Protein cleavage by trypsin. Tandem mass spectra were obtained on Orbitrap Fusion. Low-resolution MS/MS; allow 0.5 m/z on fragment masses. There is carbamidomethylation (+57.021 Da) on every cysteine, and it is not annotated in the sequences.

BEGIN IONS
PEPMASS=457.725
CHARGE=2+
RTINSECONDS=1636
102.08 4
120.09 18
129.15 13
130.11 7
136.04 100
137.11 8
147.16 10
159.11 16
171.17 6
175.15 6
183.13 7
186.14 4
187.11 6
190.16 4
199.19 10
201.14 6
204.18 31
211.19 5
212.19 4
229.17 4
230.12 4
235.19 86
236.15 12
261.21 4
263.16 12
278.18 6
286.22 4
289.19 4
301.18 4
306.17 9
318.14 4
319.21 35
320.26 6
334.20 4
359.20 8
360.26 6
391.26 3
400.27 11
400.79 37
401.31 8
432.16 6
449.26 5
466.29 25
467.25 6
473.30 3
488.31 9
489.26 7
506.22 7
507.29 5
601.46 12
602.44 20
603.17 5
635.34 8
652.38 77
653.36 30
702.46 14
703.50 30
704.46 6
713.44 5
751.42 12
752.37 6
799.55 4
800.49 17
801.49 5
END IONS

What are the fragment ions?
immonium F (120.09); y1-18 (129.15); y1 (147.16); immonium W (159.11); y2-18 (186.14); y2-17 (187.11); y2 (204.18); a2 (235.19); b2 (263.16); y3-18 (301.18); y3 (319.21); y4 (466.29); y4 iso1 (467.25); y5-17 (635.34); y5 (652.38); y5 iso1 (653.36); y6 (751.42); y6 iso1 (752.37)

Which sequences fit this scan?
YVWFDGK
Confidence: 0.99

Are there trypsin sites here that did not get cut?
No.

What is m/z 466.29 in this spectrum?
m/z 466.29, ion y4, the last 4 residues (FDGK), charge 1+.

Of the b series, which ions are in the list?
b2.

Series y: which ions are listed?
y1, y2, y3, y4, y5 and y6.